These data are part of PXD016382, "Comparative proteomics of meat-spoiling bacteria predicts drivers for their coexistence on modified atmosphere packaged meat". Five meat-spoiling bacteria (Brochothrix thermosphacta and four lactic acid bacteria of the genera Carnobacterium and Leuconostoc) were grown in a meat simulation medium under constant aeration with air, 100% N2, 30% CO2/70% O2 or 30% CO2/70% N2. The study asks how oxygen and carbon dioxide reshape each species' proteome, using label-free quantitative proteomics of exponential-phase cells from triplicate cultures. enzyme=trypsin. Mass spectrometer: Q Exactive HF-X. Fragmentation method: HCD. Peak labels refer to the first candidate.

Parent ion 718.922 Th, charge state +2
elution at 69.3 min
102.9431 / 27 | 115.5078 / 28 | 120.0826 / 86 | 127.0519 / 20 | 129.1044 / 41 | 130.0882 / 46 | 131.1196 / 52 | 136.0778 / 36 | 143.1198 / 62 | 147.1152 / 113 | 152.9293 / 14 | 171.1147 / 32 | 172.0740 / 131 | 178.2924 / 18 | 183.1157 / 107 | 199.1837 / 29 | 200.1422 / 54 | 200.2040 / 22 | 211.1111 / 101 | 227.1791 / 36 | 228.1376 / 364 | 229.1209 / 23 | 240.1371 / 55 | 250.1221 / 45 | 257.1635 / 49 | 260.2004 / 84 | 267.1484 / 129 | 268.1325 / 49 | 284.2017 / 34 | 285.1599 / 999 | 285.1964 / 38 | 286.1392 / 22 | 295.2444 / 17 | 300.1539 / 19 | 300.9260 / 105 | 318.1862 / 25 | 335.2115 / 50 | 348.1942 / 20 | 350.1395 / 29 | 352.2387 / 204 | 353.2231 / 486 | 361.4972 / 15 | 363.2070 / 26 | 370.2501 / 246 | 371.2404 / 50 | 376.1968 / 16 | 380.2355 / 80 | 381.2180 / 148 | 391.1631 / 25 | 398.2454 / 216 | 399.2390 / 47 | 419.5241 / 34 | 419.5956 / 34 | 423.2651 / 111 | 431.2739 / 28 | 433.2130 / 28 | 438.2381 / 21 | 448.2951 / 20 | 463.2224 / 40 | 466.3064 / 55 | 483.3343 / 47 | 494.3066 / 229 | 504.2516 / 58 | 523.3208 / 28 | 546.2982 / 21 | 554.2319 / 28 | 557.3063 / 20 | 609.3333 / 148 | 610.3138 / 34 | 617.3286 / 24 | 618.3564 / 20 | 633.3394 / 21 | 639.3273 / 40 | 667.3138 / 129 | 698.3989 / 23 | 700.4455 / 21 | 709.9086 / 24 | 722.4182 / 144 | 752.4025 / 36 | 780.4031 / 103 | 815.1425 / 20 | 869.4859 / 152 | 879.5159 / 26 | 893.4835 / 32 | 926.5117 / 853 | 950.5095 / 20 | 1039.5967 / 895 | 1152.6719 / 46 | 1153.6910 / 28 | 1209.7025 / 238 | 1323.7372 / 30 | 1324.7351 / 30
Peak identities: y1 = 147.1152; y2 = 260.2004; y3 = 423.2651; y4 = 494.3066; y5 = 609.3333; y6 = 722.4182; y7 = 869.4859; y8 = 926.5117; y9 = 1039.5967; y10 = 1152.6719; y11 = 1209.7025; y12 = 1323.7372; b2 = 228.1376; b3 = 285.1599; b4 = 398.2454; y1-18 = 129.1044; y1-17 = 130.0882; b2-17 = 211.1111; b3-18 = 267.1484; b3-17 = 268.1325; b4-18 = 380.2355; b4-17 = 381.2180; b7-17 = 698.3989; a2 = 200.1422; a3 = 257.1635; a4 = 370.2501; precursor-18(2+) = 709.9086; internal GI-28 = 143.1198; internal GI = 171.1147; internal NG = 172.0740; internal IL-28 = 199.1837; internal IL = 227.1791; internal ID = 229.1209; internal GIL = 284.2017; internal LGF = 318.1862; internal AYI = 348.1942; internal DAY = 350.1395; internal ILGF = 431.2739; internal GFID = 433.2130; internal IDAY = 463.2224; imm F = 120.0826; imm Y = 136.0778; y12 M+1 = 1324.7351
Top candidate: LNGILGFIDAYIK (99%)
Intensity explained: 72%; Cleavages seen: 12 of 12; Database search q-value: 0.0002; Species: Brochothrix thermosphacta; Observed mass: 1435.829 Da; Stretches of unproven order: none